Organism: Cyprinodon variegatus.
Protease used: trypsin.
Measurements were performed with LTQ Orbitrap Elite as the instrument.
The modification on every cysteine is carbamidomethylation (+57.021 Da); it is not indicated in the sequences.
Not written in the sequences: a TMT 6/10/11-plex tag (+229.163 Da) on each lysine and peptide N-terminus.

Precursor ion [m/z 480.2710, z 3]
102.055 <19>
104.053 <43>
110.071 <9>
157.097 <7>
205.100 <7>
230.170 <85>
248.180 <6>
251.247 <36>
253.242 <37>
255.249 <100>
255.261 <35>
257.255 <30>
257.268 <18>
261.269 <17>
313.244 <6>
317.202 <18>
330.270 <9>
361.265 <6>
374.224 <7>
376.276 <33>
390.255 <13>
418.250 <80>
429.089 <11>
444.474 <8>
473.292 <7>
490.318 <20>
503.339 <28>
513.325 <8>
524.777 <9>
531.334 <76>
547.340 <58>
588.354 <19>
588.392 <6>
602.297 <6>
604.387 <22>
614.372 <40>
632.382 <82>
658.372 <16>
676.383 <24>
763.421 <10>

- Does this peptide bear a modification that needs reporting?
  Nope.

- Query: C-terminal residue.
  Residue: lysine (K).

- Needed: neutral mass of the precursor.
  In daltons, 1437.791, from (m/z − 1.00728) × 3.

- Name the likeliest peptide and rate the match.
  STLTMEGNK
Confidence: very high

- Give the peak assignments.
  102.06 (E immonium), 104.05 (M immonium), 230.17 (whole tag), 317.20 (b1), 376.28 (y1), 390.26 (a2), 418.25 (b2), 473.29 (y2-NH3), 490.32 (y2), 503.34 (a3), 513.33 (b3-H2O), 531.33 (b3), 547.34 (y3), 604.39 (a4), 614.37 (b4-H2O), 632.38 (b4), 658.37 (y4-H2O), 676.38 (y4), 763.42 (b5)